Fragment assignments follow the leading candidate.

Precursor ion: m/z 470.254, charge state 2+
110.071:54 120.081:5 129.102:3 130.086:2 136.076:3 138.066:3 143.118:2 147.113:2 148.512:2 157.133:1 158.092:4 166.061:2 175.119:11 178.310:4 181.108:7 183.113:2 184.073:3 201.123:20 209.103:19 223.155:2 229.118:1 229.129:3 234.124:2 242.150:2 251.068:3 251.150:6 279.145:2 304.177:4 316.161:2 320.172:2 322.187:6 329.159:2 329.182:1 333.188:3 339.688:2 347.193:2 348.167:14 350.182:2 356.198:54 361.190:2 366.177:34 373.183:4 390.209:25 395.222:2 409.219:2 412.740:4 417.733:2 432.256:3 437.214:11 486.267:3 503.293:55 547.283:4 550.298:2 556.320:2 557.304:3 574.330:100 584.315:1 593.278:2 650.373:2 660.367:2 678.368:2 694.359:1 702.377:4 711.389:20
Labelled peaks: 110.071 (imm H), 158.092 (y1-NH3), 175.119 (y1), 181.108 (int(HA-CO)), 201.123 (a2), 209.103 (int(HA)), 223.155 (int(LH-CO)), 229.118 (b2), 229.129 (y2-NH3), 242.150 (int(ALG)), 251.150 (int(LH)), 316.161 (y3-NH3), 322.187 (int(LHA)), 329.182 (int(ALGS)), 333.188 (y3), 347.193 (y7-H2O^2+), 348.167 (b3-H2O), 356.198 (y7^2+), 366.177 (b3), 373.183 (y4-NH3), 390.209 (y4), 409.219 (a4), 412.740 (y8^2+), 437.214 (b4), 486.267 (y5-NH3), 503.293 (y5), 550.298 (b5), 556.320 (y6-H2O), 557.304 (y6-NH3), 574.330 (y6), 711.389 (y7)
Potential peptides:
* DLHALGSAR [0.99]
PTMs: none | Chemical formula: C39H66N14O13 | Intensity explained: 86% | Cleavages seen: 7 of 8 | Protein: Ferritin light chain (FTL, P02792) | Protein's organism: Homo sapiens | Observed mass: 938.493 Da | Peptide ends: one end was not made by the enzyme

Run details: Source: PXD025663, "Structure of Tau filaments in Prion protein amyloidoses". Sample source (organism): Homo sapiens. Sample conditions: material: frontal cortex; clinical group: Alzheimer disease; extract: sarkosyl-insoluble Tau fraction. Proteins were cut into peptides with trypsin. MS instrument: Orbitrap Fusion Lumos | fragmentation: HCD.